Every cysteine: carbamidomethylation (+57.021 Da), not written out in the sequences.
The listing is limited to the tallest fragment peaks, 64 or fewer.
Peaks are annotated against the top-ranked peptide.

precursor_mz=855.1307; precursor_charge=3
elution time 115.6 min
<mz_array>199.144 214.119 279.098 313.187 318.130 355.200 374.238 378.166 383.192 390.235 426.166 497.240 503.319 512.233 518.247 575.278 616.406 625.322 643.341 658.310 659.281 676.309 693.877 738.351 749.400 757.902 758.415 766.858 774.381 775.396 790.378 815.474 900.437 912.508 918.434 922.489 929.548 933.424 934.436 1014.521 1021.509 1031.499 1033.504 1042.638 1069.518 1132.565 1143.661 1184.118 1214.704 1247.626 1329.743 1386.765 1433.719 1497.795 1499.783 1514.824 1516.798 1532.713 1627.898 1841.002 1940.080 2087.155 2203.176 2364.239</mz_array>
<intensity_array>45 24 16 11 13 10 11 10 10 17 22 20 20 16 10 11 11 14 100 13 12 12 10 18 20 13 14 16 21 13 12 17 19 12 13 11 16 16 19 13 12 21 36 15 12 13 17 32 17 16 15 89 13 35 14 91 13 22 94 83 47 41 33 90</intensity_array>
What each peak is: 199.14 b2; 214.12 internal VN; 279.10 internal YD; 313.19 internal VNV; 378.17 internal VYD; 390.24 y3; 426.17 internal YDF; 503.32 y4; 616.41 y5; 693.88 y13^2; 749.40 y14-NH3^2; 757.90 y14^2; 912.51 y8-NH3; 929.55 y8; 1042.64 y9; 1143.66 y10; 1214.70 y11; 1329.74 y12; 1386.77 y13; 1497.80 y14-NH3; 1514.82 y14; 1627.90 y15; 1841.00 y17; 1940.08 y18; 2087.16 y19
Best match: VVYDFVNVIQGDATLNQALIKDK, 99%
PTMs: none
Elemental formula: C116H187N29O36
Calculated mass: 2562.3694 Da
Precursor mass error: +0.4 ppm
Matched intensity: 50%
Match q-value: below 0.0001
Measured neutral mass: 2562.370 Da
Probable second peptide in the scan: TTDVTGTIELPEGVEM(+15.99)VMPGDNIK (3+), giving 318.13 b3; 374.24 y3; 518.25 b5; 643.34 y6; 774.38 y7

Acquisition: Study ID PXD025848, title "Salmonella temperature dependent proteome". Derived from Salmonella enterica subsp. enterica serovar Typhimurium str. 14028S. Sample conditions: strain: 14028s (NCTC 12023); genotype: wild type; material: whole cell lysate; treatment: growth temperature 20 °C; medium: LB medium. Proteolysis was carried out with trypsin. What were the spectra measured on? Q Exactive.